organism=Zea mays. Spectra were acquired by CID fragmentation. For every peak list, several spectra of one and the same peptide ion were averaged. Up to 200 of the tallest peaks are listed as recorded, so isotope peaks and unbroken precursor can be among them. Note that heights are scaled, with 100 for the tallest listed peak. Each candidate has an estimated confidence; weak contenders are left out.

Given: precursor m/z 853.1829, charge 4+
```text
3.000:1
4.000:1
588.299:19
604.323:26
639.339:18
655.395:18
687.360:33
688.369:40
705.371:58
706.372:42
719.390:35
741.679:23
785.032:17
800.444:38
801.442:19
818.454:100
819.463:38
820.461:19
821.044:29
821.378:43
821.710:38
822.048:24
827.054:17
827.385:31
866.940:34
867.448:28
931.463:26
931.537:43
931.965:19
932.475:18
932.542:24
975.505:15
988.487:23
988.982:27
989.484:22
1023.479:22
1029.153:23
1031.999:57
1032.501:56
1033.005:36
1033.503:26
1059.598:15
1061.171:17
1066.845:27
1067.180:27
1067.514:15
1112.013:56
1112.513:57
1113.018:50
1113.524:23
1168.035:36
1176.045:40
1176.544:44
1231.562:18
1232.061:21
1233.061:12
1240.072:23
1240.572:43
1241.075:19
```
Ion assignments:
ion	m/z
y12^2+	688.369
y15^2+ +DEI	866.940
y16^2+ +E	931.463
y17^2+ +N	988.487
y18^2+ +S	1031.999
y19^2+ +C[Carbamidomethyl]	1112.013
y19^3+	741.679
y20^2+ +Q	1176.045
y21^2+ +Q	1240.072
y21^3+	827.054
b5	604.323
b6 +T	705.371
b7 +L	818.454
b8 +I	931.537
b9 +Q	1059.598
y18-17^2+	1023.479
y21-17^2+	1231.562
b6-18	687.360
b7-18	800.444
b6 isotope	706.372
b7-18 isotope	801.442
b7 isotope	819.463
b7 2nd isotope	820.461
y21^3+ isotope	827.385
y15^2+ isotope	867.448
y16^2+ isotope	931.965
y16^2+ 2nd isotope	932.475
b8 isotope	932.542
y17^2+ isotope	988.982
y17^2+ 2nd isotope	989.484
y18^2+ isotope	1032.501
y18^2+ 2nd isotope	1033.005
y18^2+ 3rd isotope	1033.503
y19^2+ isotope	1112.513
y19^2+ 2nd isotope	1113.018
y19^2+ 3rd isotope	1113.524
y20^2+ isotope	1176.544
y21-17^2+ isotope	1232.061
y21^2+ isotope	1240.572
y21^2+ 2nd isotope	1241.075
Likeliest peptide: IVLYDTLIQQC[Carbamidomethyl]SNEDEIVSVIAHELGHWK
Estimated probability: 0.90
PTMs: carbamidomethylation on C11
Elemental formula: C152H237N39O48S